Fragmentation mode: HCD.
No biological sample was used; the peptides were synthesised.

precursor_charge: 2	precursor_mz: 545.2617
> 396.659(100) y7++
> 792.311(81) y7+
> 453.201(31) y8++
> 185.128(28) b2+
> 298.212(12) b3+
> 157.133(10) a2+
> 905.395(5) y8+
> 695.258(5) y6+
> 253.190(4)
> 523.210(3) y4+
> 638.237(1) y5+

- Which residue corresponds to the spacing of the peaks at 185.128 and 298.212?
  Delta = 113.084; match: leucine or isoleucine (L/I) (residue mass 113.084).

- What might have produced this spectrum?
  ALLPGDMGC[+57.0215]R [high, 99%]

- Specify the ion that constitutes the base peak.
  m/z: 396.659 | Ion: y7++ | Description: the last 7 residues (PGDMGCR), charge 2+

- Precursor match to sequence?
  The m/z should be 545.2626 in theory, so the error is -1.7 ppm.

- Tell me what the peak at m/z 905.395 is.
  m/z: 905.395 | Ion: y8+ | Description: the last 8 residues (LPGDMGCR), charge 1+